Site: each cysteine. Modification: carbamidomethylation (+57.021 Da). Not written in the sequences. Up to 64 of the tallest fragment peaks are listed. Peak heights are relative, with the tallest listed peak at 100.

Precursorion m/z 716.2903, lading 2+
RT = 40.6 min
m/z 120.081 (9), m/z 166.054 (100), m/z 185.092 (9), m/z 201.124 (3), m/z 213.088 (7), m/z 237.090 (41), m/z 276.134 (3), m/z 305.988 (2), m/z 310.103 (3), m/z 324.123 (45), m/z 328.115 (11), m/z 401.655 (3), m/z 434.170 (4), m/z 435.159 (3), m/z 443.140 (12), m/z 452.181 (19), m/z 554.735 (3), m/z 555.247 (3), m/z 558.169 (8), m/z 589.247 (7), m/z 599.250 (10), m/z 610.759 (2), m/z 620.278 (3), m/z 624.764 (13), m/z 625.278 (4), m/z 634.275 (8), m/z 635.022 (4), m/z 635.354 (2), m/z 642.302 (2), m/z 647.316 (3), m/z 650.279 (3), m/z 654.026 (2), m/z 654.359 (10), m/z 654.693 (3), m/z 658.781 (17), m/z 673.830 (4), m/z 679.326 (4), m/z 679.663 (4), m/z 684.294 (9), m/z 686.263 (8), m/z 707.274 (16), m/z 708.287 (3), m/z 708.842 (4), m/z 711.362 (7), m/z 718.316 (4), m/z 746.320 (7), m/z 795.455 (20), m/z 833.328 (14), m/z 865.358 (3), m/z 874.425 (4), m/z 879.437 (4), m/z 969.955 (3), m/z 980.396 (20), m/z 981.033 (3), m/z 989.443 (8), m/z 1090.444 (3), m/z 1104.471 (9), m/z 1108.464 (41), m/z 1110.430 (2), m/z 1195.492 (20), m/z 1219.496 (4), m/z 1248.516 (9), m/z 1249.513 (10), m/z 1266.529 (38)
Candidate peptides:
  DPDDDKFFQSAM[Oxidation] (near certain)
Modified residues: oxidation on M12
Protein: Small ribosomal subunit protein mS39 (PTCD3, Q96EY7)
Organism: Homo sapiens
Neutral mass: 1430.566 Da
Order taken from the database: none
Marked peaks:
120.08	Imm-F
166.05	y(1)
185.09	a(2)
213.09	b(2)
237.09	y(2)
276.13	internal FQ
310.10	b(3)-H2O
324.12	y(3)
328.12	b(3)
434.17	y(4)-H2O
435.16	y(4)-NH3
443.14	b(4)
452.18	y(4)
554.74	b(9) 2+
558.17	b(5)
589.25	b(10)-H2O 2+
599.25	y(5)
624.76	b(11)-H2O 2+
658.78	y(11) 2+
684.29	parent-CH4SO 2+
686.26	b(6)
746.32	y(6)
833.33	b(7)
980.40	b(8)
989.44	y(8)
1090.44	b(9)-H2O
1104.47	y(9)
1108.46	b(9)
1195.49	b(10)
1219.50	y(10)
1248.52	b(11)-H2O
1249.51	b(11)-NH3
1266.53	b(11)

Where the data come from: Source species: Homo sapiens. Fragmentation | HCD.